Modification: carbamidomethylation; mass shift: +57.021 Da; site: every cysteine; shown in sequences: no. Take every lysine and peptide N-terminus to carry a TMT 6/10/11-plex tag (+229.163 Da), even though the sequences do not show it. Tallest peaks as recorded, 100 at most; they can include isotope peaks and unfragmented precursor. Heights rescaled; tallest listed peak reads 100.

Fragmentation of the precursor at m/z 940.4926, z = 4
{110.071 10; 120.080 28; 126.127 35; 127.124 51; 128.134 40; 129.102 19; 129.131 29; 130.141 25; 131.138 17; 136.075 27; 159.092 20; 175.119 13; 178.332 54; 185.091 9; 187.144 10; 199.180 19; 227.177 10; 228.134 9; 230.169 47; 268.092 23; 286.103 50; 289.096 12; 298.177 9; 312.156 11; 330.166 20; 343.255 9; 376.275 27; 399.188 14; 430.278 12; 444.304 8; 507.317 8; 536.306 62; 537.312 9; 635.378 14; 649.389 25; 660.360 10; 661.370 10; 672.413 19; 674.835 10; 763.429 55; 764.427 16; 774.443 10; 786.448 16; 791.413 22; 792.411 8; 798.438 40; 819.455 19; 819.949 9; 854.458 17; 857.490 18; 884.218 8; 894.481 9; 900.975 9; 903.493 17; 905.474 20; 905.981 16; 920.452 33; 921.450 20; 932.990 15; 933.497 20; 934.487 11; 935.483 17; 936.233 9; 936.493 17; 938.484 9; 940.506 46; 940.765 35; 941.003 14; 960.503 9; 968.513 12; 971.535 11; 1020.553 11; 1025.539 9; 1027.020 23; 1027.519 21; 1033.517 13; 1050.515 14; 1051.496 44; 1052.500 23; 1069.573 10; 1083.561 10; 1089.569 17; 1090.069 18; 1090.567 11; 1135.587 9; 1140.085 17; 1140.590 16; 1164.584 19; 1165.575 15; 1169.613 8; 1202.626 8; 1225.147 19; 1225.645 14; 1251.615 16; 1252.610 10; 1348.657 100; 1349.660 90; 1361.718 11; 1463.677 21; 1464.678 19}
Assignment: SSSGLLEWESKSDALETLGFLN[Deamidated]HYQMK
Assignment confidence: very high
Calculated monoisotopic mass: 3757.9482 Da; Precursor error: -1.8 ppm; Share of listed intensity explained: 34%; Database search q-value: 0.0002; From protein: Heterogeneous nuclear ribonucleoprotein L (HNRNPL, P14866); Location: 542-568; Organism: Homo sapiens; Observed mass: 3757.941 Da; Order taken from the database: S1-L5, E9-D13, L15-E16, L18-G19, F20-L21
Peaks accounted for: 127.124: reporter ion, 230.169: whole tag, 798.438: y4, 128.134: reporter ion, 126.127: reporter ion, 129.131: reporter ion, 120.080: immonium F, 136.075: immonium Y, 376.275: y1, 130.141: reporter ion, 791.413: y11^2+, 933.497: b13^2+ isotope, 159.092: immonium W, 1225.147: b19^2+, 903.493: b7, 936.493: y5 isotope, 131.138: reporter ion, 1140.085: b17^2+, 935.483: y5, 1089.569: b8, 1140.590: b17^2+ isotope, 932.990: b13^2+, 1050.515: y6, 1225.645: b19^2+ isotope, 635.378: y3, 1033.517: y22^3+, 968.513: b14^2+, 1090.567: b8 isotope, 774.443: b6, 110.071: immonium H, 661.370: ESKS internal, 936.233: p-17^4+, 507.317: y2

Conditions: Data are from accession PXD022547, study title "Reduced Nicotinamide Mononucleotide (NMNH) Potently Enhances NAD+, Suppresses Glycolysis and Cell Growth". The sample originates from Homo sapiens. Recorded for this sample: material: cultured cells. Digestion was done with trypsin. MS/MS on Orbitrap Fusion Lumos, fragmentation by HCD.